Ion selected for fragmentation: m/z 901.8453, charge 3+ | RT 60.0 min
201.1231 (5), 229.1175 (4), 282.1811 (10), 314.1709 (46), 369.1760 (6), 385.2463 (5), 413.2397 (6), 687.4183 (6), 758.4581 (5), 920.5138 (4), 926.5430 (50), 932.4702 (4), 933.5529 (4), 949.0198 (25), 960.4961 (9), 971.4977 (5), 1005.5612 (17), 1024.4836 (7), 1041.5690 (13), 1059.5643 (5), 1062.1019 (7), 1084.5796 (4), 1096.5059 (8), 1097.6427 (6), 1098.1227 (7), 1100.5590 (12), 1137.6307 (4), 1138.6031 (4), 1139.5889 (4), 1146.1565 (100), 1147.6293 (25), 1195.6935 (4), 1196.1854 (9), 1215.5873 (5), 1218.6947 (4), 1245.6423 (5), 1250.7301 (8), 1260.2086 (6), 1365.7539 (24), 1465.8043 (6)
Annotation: y7 = 687.4183, y8 = 758.4581, y10 = 926.5430, y11 = 1041.5690, y15 = 1465.8043, y18(2+) = 920.5138, y19(2+) = 949.0198, y20(2+) = 1005.5612, y21(2+) = 1062.1019, y23(2+) = 1146.1565, y24(2+) = 1195.6935, y25(2+) = 1260.2086, b3 = 314.1709, b4 = 413.2397, y12-H2O = 1138.6031, y12-NH3 = 1139.5889, y23-NH3(2+) = 1137.6307, a4 = 385.2463, internal TV = 201.1231, internal EV = 229.1175, internal PAL = 282.1811, y24(2+) isotope = 1196.1854
Assignment: ALEVPALLGAFRPLVDDPAAGAATVLR (prob. 99%)
Modifications: none
Elemental formula: C123H203N33O35
Calculated mass: 2702.5119 Da
Precursor error: +0.8 ppm
Matched intensity: 70%
Bonds covered: 12 of 26
From protein: Mannose-6-phosphate isomerase (manA, Q0RR92)
Organism: Frankia alni
Neutral mass: 2702.514 Da

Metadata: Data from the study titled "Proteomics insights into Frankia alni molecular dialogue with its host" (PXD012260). The sample under study is from Frankia alni ACN14a. The sample: strain: ACN14a. Proteolysis was carried out with trypsin. MS instrument: Q Exactive.